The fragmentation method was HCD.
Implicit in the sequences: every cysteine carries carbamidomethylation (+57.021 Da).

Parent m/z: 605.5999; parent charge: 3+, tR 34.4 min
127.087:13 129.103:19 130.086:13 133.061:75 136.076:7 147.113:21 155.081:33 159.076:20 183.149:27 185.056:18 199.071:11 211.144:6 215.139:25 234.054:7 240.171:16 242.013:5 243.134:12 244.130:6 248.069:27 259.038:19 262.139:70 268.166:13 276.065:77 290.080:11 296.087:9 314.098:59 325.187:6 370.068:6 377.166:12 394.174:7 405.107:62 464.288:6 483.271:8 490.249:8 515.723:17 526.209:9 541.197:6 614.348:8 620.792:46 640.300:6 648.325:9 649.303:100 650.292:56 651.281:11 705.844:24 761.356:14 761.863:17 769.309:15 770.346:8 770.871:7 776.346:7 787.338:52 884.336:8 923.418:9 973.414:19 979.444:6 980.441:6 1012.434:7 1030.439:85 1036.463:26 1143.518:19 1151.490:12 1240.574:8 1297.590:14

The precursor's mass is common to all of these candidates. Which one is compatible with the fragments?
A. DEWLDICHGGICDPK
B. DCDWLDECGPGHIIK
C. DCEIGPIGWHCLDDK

Answer C: DCEIGPIGWHCLDDK.

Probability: 99%
Fragment assignments: int GP-CO 127.087; y(1)-H2O+ 129.103; y(1)-NH3+ 130.086; y(1)+ 147.113; int GP 155.081; int PI-CO 183.149; int PI 211.144; int EI-CO 215.139; int EI 243.134; y(2)-H2O+ 244.130; a(2)+ 248.069; y(2)+ 262.139; int IGP 268.166; b(2)+ 276.065; int CE 290.080; int GPIG 325.187; y(3)+ 377.166; y(6)++ 394.174; b(3)+ 405.107; y(4)+ 490.249; y(8)++ 515.723; int HCLD 526.209; int GWHC 541.197; y(10)++ 620.792; y(11)-H2O++ 640.300; y(11)++ 649.303; y(12)++ 705.844; y(13)-H2O++ 761.356; y(13)-H2O++ 13C 761.863; y(6)+ 787.338; y(7)+ 973.414; y(8)-H2O+ 1012.434; y(8)+ 1030.439; y(9)+ 1143.518; y(10)+ 1240.574; y(11)+ 1297.590